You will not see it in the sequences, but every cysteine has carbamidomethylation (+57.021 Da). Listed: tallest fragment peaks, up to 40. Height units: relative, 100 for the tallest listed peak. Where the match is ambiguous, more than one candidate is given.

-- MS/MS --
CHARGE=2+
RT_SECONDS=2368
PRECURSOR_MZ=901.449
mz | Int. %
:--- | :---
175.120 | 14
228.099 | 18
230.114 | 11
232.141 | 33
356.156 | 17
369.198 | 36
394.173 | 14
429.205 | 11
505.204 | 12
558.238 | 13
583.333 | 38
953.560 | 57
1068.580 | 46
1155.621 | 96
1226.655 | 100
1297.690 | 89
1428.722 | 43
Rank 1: SGTQMAASDGLTVTLHGR, probability 99%
Chemical formula: C73H124N24O27S
Intensity explained: 96%
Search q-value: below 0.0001
Precursor neutral mass: 1800.883 Da
Peak identities:
  175.120 y1
  232.141 y2
  369.198 y3
  583.333 y5
  953.560 y9
  1068.580 y10
  1155.621 y11
  1226.655 y12
  1297.690 y13
  1428.722 y14
  505.204 b5
  228.099 b3-H2O
  356.156 b4-H2O
  558.238 b6-H2O
  230.114 internal-TQ

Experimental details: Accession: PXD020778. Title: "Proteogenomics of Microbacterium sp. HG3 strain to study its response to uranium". Sample origin: Microbacterium sp. Recorded for this sample: strain: HG3. enzyme=trypsin. The mass spectrometer was Q Exactive HF.